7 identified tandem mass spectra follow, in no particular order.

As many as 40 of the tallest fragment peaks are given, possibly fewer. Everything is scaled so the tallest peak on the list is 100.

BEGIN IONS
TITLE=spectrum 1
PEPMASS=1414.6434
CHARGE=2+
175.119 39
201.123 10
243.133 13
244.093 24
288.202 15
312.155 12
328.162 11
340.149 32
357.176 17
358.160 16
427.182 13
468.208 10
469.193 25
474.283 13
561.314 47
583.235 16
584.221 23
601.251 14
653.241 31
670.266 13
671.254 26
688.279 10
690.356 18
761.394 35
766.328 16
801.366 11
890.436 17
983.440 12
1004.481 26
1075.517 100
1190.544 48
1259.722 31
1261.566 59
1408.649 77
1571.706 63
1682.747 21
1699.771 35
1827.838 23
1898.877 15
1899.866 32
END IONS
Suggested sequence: QDLEDSLQAQQYFADANEAESWIR via the M+1 peak
How sure: almost certain
Intensity explained: 85%
Cleavages seen: 20 of 23
Labelled peaks:
* 175.119 = y1
* 201.123 = int SL
* 243.133 = int LE
* 244.093 = b2
* 288.202 = y2
* 328.162 = int QAQ
* 340.149 = b3-17
* 357.176 = b3
* 358.160 = int DLE
* 468.208 = b4-18
* 469.193 = b4-17
* 474.283 = y3
* 561.314 = y4
* 583.235 = b5-18
* 584.221 = b5-17
* 601.251 = b5
* 670.266 = b6-18
* 671.254 = b6-17
* 688.279 = b6
* 690.356 = y5
* 761.394 = y6
* 801.366 = b7
* 890.436 = y7
* 983.440 = b9-17
* 1004.481 = y8
* 1075.517 = y9
* 1190.544 = y10
* 1408.649 = y12
* 1571.706 = y13
* 1682.747 = y14-17
* 1699.771 = y14
* 1827.838 = y15
* 1898.877 = y16
* 1899.866 = y16 isotope

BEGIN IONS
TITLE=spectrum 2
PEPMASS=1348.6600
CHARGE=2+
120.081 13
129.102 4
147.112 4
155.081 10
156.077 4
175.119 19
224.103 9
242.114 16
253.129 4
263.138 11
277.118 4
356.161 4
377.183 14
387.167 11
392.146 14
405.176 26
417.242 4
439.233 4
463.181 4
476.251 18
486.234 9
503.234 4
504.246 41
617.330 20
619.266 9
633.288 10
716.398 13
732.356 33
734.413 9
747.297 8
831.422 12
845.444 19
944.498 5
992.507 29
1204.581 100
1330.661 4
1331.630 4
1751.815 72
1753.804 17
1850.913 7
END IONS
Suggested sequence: LDPGSYVIVPSTFDPDEEGEFLLR via the M+1 peak
How sure: highly likely
Intensity explained: 74%
Cleavages seen: 8 of 23
Labelled peaks:
* 120.081 = imm F
* 155.081 = int PG
* 175.119 = y1
* 224.103 = int PGS-18
* 242.114 = int PGS
* 263.138 = int YV
* 277.118 = int EF
* 405.176 = int PGSY
* 463.181 = int EGEF
* 504.246 = int PGSYV
* 617.330 = int PGSYVI
* 633.288 = b6
* 716.398 = y6-18
* 732.356 = b7
* 734.413 = y6
* 845.444 = b8
* 944.498 = b9
* 992.507 = y8
* 1204.581 = y10
* 1751.815 = y15

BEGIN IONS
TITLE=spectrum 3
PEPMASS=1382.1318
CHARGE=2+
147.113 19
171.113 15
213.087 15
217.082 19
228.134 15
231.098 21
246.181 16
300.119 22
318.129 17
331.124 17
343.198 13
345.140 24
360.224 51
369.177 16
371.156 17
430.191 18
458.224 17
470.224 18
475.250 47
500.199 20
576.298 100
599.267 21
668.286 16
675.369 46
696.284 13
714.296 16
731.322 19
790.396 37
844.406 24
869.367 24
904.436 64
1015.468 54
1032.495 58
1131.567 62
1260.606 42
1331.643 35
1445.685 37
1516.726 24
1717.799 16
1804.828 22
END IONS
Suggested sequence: VASETENPDTSNANAEVQNDVTDNVK via the M+2 peak
How sure: almost certain
Intensity explained: 88%
Cleavages seen: 17 of 25
From protein: Zinc finger CCHC domain-containing protein 9 (LOC118272030, A0A9R0EM55)
Species: Spodoptera frugiperda
Labelled peaks:
* 147.113 = y1
* 171.113 = b2
* 213.087 = int PD
* 217.082 = int SE
* 228.134 = int VQ
* 231.098 = int ET
* 246.181 = y2
* 300.119 = int SET-18
* 318.129 = int SET
* 331.124 = int TDN
* 343.198 = y3-17
* 345.140 = int TEN
* 360.224 = y3
* 369.177 = b4-18
* 430.191 = int NDVT
* 458.224 = y4-17
* 470.224 = b5-18
* 475.250 = y4
* 576.298 = y5
* 599.267 = b6-18
* 675.369 = y6
* 714.296 = b7-17
* 731.322 = b7
* 790.396 = y7
* 904.436 = y8
* 1015.468 = y9-17
* 1032.495 = y9
* 1131.567 = y10
* 1260.606 = y11
* 1331.643 = y12
* 1445.685 = y13
* 1516.726 = y14
* 1717.799 = y16

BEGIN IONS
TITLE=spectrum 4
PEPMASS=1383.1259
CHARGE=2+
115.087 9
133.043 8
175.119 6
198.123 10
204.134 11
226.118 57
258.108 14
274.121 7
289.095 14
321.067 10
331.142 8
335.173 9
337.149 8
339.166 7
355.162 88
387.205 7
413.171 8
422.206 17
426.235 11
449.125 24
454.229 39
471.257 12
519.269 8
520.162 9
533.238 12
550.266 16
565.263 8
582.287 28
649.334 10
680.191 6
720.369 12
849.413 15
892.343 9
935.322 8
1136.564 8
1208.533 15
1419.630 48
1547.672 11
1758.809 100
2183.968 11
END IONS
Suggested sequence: PQEVQPAEDDYEDLSTVEAVQSMGK
How sure: almost certain
Precursor error: -0.5 ppm
Intensity explained: 53%
Cleavages seen: 12 of 24
Labelled peaks:
* 198.123 = a2
* 204.134 = y2
* 226.118 = b2
* 258.108 = int QE
* 335.173 = y3
* 337.149 = b3-18
* 355.162 = b3
* 422.206 = y4
* 426.235 = a4
* 454.229 = b4
* 533.238 = y5-17
* 550.266 = y5
* 565.263 = b5-17
* 582.287 = b5
* 649.334 = y6
* 720.369 = y7
* 849.413 = y8
* 1136.564 = y11
* 2183.968 = y20

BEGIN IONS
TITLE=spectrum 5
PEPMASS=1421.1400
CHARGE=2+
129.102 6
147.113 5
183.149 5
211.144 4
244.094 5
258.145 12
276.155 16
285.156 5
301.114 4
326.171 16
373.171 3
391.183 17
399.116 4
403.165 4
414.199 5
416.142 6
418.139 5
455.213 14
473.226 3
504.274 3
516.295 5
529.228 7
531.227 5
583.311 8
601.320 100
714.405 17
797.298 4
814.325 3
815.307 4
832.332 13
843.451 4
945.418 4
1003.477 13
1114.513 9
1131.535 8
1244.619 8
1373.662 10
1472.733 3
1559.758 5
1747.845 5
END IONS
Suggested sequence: IGNEDSTDIM(+15.99)TSSVEIQC(+57.02)ELPLDEK via the M+2 peak
How sure: highly likely
Intensity explained: 95%
Cleavages seen: 18 of 24
Labelled peaks:
* 129.102 = y1-18
* 147.113 = y1
* 183.149 = int LP-28
* 211.144 = int LP
* 244.094 = int NE
* 258.145 = y2-18
* 276.155 = y2
* 285.156 = b3
* 301.114 = int GNE
* 326.171 = int PLD
* 373.171 = y3-18
* 391.183 = y3
* 403.165 = int C(+57.02)EL
* 414.199 = b4
* 416.142 = int GNED
* 418.139 = int QC(+57.02)E
* 455.213 = int PLDE
* 529.228 = b5
* 531.227 = int EIQC(+57.02)
* 583.311 = y5-18
* 601.320 = y5
* 714.405 = y6
* 814.325 = b8-18
* 815.307 = b8-17
* 832.332 = b8
* 843.451 = y7
* 945.418 = b9
* 1003.477 = y8
* 1114.513 = y9-17
* 1131.535 = y9
* 1244.619 = y10
* 1373.662 = y11
* 1472.733 = y12
* 1559.758 = y13
* 1747.845 = y15

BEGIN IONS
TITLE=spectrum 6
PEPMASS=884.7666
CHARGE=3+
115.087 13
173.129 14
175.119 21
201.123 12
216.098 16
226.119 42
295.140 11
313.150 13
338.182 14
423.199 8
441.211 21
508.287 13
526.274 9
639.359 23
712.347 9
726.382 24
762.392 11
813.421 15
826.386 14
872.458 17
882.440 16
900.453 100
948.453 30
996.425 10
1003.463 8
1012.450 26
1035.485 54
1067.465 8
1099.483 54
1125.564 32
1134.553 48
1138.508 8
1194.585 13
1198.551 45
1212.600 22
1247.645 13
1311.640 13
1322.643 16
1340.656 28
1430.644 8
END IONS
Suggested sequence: RPSNALSSSPQSQIVSGENGM(+15.99)GLYR via the M+1 peak
How sure: almost certain
Intensity explained: 91%
Cleavages seen: 16 of 24
Labelled peaks:
* 173.129 = int LS-28
* 175.119 = y1
* 201.123 = int LS
* 216.098 = int QS
* 226.119 = int PQ
* 295.140 = int SPQ-18
* 313.150 = int SPQ
* 338.182 = y2
* 441.211 = int PQSQ
* 508.287 = y4
* 526.274 = b5
* 639.359 = b6
* 712.347 = y6
* 726.382 = b7
* 762.392 = y7-64
* 813.421 = b8
* 826.386 = y7
* 872.458 = a9
* 882.440 = b9-18
* 900.453 = b9
* 948.453 = y9-64
* 1012.450 = y9
* 1035.485 = y10-64
* 1099.483 = y10
* 1125.564 = b11
* 1134.553 = y11-64
* 1194.585 = b12-18
* 1198.551 = y11
* 1212.600 = b12
* 1311.640 = y12
* 1322.643 = b13-18
* 1340.656 = b13

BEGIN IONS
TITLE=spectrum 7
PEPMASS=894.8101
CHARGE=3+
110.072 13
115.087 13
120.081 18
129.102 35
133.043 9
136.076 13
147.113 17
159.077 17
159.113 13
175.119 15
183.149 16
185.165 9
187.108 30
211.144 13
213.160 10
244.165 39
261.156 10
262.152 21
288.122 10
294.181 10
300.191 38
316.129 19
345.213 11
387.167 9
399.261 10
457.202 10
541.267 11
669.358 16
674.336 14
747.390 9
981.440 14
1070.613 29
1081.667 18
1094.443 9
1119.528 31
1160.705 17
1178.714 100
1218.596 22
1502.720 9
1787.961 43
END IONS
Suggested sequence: TGEC(+57.02)TATLKPLGSGEPPVNSLLLTPK via the M+2 peak
How sure: highly likely
Intensity explained: 38%
Cleavages seen: 7 of 25
From protein: WD40 repeat-containing protein SMU1 (LOC118270110, A0A9R0D673)
Species: Spodoptera frugiperda
Labelled peaks:
* 129.102 = y1-18
* 133.043 = imm C(cam)
* 147.113 = y1
* 159.077 = b2
* 244.165 = y2
* 288.122 = b3
* 294.181 = int PPV
* 345.213 = y3
* 1081.667 = y10
* 1160.705 = y11-18
* 1178.714 = y11
* 1502.720 = b15

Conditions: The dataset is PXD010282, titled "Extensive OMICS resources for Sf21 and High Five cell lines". Species listed for the study: Spodoptera frugiperda and Trichoplusia ni. The sample was digested using trypsin. Multiply charged fragments may be listed at their singly charged m/z, since the data were charge-deconvoluted.